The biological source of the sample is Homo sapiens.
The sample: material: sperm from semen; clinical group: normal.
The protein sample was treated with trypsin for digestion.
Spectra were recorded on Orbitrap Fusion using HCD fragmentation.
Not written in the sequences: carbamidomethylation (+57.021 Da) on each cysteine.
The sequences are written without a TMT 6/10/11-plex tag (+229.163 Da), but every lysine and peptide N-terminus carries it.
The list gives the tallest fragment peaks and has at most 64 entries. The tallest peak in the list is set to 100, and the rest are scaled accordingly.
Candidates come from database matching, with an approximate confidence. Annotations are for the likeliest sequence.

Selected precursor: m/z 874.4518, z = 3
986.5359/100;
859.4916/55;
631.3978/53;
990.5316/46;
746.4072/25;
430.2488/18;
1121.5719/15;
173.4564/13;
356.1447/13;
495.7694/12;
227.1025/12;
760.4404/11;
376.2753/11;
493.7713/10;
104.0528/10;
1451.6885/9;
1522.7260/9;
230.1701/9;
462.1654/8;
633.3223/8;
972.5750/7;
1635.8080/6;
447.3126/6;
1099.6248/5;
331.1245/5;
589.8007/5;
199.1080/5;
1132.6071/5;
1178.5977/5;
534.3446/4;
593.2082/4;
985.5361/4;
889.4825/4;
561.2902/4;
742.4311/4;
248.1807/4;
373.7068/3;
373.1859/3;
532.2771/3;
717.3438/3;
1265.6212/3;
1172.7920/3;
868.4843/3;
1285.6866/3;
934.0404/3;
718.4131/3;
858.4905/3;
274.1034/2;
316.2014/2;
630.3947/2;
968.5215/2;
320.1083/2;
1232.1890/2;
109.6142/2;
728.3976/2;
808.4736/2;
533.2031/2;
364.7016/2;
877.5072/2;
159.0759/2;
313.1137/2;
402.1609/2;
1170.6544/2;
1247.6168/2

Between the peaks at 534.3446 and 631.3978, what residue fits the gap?
The spacing of 97.0532 matches proline (P), whose residue mass is 97.0528.

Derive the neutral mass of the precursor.
By the relation M = (m/z − 1.00728) × 3, M is 2620.334 Da.

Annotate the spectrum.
{"y1": 376.28, "y2": 447.31, "y3": 534.34, "y4": 631.40, "y4^2": 316.20, "y5": 760.44, "y6": 889.48, "y7": 986.54, "y7^2": 493.77, "y8": 1099.62, "y9": 1170.65, "y10": 1285.69, "b3": 532.28, "b4": 633.32, "b5": 746.41, "b6": 859.49, "b7": 990.53, "b8": 1121.57, "b9": 1178.60, "b10": 1265.62, "b12": 1451.69, "b13": 1522.73, "b14": 1635.81, "y5-18": 742.43, "y7-18": 968.52, "b5-18": 728.40, "b10-18": 1247.62, "a5": 718.41, "SA internal": 159.08, "PE-28 internal": 199.11, "PE internal": 227.10, "SAD internal": 274.10, "MMG internal": 320.11, "GSAD internal": 331.12, "PEE internal": 356.14, "imm M": 104.05, "whole tag": 230.17}

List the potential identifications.
NGMTLLMMGSADALPEEPSAK
Confidence: 99%
Runners-up: none

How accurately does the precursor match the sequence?
Taking 874.4512 as the calculated m/z, the error equals +0.7 ppm.